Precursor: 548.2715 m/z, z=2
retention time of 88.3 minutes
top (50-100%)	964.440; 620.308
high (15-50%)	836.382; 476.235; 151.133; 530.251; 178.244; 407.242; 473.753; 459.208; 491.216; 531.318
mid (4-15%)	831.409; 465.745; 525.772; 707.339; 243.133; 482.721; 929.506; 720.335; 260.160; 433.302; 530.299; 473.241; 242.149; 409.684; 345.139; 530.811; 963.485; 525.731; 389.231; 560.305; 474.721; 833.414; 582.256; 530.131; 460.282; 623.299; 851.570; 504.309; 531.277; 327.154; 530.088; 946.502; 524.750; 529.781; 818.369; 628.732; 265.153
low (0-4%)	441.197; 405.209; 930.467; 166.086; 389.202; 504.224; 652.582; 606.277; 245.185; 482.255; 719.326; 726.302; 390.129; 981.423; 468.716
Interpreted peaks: 260.160 = y2 +QL, 389.202 = y3 +E, 476.235 = y4 +S, 623.299 = y5 +F, 473.241 = b4, 620.308 = b5 +F, 707.339 = b6 +S, 836.382 = b7 +E, 964.440 = b8 +Q, 242.149 = y2-H2O, 243.133 = y2-NH3, 459.208 = y4-NH3, 606.277 = y5-NH3, 818.369 = b7-H2O, 345.139 = SEQ internal
Suggested sequence: FPDLFSEQL
Conf.: confident, 99%
Modified residues: none
Formula: C52H74N10O16
Error: +0.0 ppm
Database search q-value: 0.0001
Protein: Sterol regulatory element-binding protein 2 (SREBF2, Q12772)
Position in protein: 42-50
Taxon: Homo sapiens
Residues whose order the peaks leave open: F1-L4

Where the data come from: This one is from Homo sapiens. No protease step here; the peptides were measured undigested. The spectra were recorded with CID fragmentation.